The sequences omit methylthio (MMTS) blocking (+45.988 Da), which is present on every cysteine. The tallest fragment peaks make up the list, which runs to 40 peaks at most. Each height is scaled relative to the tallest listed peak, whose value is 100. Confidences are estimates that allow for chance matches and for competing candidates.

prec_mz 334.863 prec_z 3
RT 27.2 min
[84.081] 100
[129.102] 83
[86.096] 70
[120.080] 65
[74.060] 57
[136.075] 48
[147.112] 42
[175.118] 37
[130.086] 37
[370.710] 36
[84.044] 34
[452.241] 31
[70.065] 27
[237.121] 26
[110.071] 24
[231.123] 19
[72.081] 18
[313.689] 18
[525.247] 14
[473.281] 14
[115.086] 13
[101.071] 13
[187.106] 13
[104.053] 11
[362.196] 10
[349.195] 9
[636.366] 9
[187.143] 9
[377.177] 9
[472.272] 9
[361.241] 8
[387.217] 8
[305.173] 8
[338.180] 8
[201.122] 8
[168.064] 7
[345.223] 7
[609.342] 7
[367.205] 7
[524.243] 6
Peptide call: TKHFQTIK
Reliability: confident, 99%
Modified residues: none
Calculated mass: 1001.5658 Da
Explained intensity: 60%
Bonds covered: 4 of 7
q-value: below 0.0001
Protein: Large subunit GTPase 1 (LSG1, P53145)
Position in protein: 371-378
Species: Saccharomyces cerevisiae
Neutral mass: 1001.567 Da
Annotated peaks: 74.060 -> y1++ | 84.044 -> imm Q-NH3 | 84.081 -> imm K-NH3 | 86.096 -> imm L/I | 101.071 -> imm Q | 110.071 -> imm H | 120.080 -> imm F | 129.102 -> y1-H2O+ | 130.086 -> y1-NH3+ | 147.112 -> y1+ | 349.195 -> b3-H2O+ | 361.241 -> y3+ | 367.205 -> b3+ | 377.177 -> internal FQT | 387.217 -> y6++ | 472.272 -> y4-NH3+ | 636.366 -> y5+

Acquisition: Taxonomy: Saccharomyces cerevisiae. Peptides were produced with trypsin as the protease. Acquisition was done on Q Exactive.